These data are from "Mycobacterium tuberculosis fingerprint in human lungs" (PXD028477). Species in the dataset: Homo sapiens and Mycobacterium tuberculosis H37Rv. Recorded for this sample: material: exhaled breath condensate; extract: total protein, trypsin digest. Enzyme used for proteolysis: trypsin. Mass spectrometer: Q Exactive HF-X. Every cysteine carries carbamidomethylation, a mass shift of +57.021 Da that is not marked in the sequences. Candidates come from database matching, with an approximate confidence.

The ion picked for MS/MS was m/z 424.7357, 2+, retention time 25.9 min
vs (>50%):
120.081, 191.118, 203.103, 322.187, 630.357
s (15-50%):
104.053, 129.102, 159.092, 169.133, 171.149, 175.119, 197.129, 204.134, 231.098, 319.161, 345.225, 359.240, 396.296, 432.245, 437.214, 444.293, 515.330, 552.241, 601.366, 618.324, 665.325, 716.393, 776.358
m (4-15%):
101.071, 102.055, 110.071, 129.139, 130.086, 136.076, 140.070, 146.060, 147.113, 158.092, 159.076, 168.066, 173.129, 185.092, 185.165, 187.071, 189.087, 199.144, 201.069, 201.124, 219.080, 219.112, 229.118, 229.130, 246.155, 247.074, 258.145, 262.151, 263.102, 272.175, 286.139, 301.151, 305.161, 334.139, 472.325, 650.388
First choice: AFDAVVAR, probability 0.99
Modified residues: none; Precursor mass error: +1.9 ppm; Explained intensity: 29%; Bonds covered: 6 of 7; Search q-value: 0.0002; Species: Mycobacterium tuberculosis; Residues the ladder does not order: A1-F2
Interpreted peaks: 120.081 is imm(F) | 158.092 is y1-NH3 | 175.119 is y1 | 191.118 is a2 | 219.112 is b2 | 229.130 is y2-NH3 | 246.155 is y2 | 286.139 is DAV internal | 334.139 is b3 | 345.225 is y3 | 444.293 is y4 | 515.330 is y5 | 630.357 is y6